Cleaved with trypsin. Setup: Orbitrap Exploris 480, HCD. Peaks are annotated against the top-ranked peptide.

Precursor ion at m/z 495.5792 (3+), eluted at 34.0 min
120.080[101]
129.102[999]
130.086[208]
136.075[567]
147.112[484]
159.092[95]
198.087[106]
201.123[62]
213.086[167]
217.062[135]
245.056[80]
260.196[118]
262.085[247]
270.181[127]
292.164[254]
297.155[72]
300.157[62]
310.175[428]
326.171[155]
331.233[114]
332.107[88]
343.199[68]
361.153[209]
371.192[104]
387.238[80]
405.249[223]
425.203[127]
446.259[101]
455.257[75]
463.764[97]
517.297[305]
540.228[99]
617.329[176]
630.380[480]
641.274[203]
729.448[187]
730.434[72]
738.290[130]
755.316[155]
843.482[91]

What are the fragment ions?
129.102 -> y1-H2O+; 136.075 -> imm. Y; 147.112 -> y1+; 310.175 -> y2+; 292.164 -> b2+; 405.249 -> b3+; 130.086 -> y1-NH3+; 641.274 -> y5+; 617.329 -> b5+; 213.086 -> int. PD; 326.171 -> int. LPD; 755.316 -> y6+; 738.290 -> y6-NH3+; 425.203 -> y3+; 540.228 -> y4+; 332.107 -> int. TDD; 387.238 -> b3-H2O+

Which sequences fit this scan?
1) YKLPDLNTDDYK (secure, 99%)
Probably mixed in: M(ox)NVLADALK [z=2] - 260.196 -> y2+; 262.085 -> b2+; 331.233 -> y3+; 361.153 -> b3+; 446.259 -> y4+; 517.297 -> y5+; 630.380 -> y6+; 729.448 -> y7+